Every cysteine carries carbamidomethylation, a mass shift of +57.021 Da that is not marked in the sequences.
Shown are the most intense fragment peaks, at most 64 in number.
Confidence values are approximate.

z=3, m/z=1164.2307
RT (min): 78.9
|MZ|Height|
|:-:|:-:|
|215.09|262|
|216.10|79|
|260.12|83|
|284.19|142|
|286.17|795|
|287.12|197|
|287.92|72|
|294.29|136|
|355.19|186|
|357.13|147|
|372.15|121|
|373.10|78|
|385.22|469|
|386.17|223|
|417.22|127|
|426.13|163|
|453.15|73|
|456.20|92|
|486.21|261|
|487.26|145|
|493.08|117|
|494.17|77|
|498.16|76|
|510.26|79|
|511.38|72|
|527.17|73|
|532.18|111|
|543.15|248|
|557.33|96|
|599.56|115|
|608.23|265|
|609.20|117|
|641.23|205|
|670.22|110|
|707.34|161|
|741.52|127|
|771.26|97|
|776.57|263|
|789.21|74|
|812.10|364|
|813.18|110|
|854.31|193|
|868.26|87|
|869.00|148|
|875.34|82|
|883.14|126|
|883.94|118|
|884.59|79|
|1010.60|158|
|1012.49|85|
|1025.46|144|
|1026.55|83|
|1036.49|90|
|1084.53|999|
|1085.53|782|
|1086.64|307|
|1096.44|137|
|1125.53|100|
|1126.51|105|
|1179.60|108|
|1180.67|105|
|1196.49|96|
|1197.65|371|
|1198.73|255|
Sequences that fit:
1. EGPPEEMIETSVLEEIYDMTIPIQTIDNQR (very likely, 90%)
Elemental formula: C150H240N36O55S2
Precursor mass error: +4.9 ppm
Share of listed intensity explained: 34%
Protein match: Petrobactin import ATP-binding protein YclP (yclP, P94420)
Position in protein: 217-246
Organism: Bacillus subtilis
Annotated peaks: 417.22: y3+, 532.18: y4+, 1084.53: y9+, 1197.65: y10+, 599.56: y10++, 284.19: b3+, 510.26: b5+, 1012.49: b9+, 286.17: y2-NH3+, 1179.60: y10-H2O+, 1085.53: y9+ isotope, 1198.73: y10+ isotope

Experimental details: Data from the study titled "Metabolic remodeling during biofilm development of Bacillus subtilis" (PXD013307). Source organism: Bacillus subtilis subsp. subtilis NCIB 3610 = ATCC 6051 = DSM 10. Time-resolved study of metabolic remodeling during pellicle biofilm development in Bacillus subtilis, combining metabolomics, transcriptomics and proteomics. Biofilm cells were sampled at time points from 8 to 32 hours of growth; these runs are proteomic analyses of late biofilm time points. Conditions of this sample: strain: NCIB 3610; material: pellicle biofilm cells; time: 32 h. Cleaved with trypsin. Spectra were acquired by HCD fragmentation. Fragment masses are of low resolution, good to about 0.5 m/z.